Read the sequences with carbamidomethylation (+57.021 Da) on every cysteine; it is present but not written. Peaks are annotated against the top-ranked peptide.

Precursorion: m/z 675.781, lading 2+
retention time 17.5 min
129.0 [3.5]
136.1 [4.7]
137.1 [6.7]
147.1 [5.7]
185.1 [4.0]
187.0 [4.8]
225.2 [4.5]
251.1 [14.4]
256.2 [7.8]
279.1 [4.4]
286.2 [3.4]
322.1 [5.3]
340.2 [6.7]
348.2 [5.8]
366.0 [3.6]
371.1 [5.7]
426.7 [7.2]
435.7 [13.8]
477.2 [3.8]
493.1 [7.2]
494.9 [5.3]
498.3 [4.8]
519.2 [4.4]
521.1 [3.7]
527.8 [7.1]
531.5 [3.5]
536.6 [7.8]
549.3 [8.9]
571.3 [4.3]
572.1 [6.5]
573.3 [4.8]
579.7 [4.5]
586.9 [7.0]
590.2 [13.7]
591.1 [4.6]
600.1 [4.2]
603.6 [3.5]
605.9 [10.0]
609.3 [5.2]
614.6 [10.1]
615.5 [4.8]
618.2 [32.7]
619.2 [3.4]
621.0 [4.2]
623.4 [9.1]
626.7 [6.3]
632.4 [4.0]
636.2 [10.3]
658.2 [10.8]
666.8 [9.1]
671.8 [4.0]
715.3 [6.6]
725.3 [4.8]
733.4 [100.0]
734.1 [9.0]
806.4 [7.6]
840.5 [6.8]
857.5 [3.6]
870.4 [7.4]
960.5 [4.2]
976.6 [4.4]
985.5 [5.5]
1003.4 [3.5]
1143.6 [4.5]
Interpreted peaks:
y(1)+ +R(+10)	185.1
y(5)+	549.3
y(6)+ +S	636.2
y(7)+ +P	733.4
y(8)+ +H	870.4
y(8)++	435.7
b(2)+ +DY	279.1
b(5)+ +SDH	618.2
b(10)+	1003.4
b(5)-H2O+	600.1
a(2)+	251.1
a(5)+	590.2
precursor-H2O++	666.8
imm. Y	136.1
b(5)+ M+1	619.2
Peptide matches:
- DYSDHPSGGSYR(+10) | almost certain, 99%
Mods: a heavy SILAC label on R12; Elemental formula: C50[13C]6H77N13[15N]4O22; Bond coverage: 7 of 11; Observed mass: 1349.547 Da; Order not shown by the fragments: D1-Y2, S3-D4, G8-S10

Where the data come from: This sample is of Homo sapiens origin. Proteolysis was carried out with trypsin. Tandem mass spectra were obtained on Orbitrap Ascend by means of HCD fragmentation. Fragment tolerance: 0.5 m/z.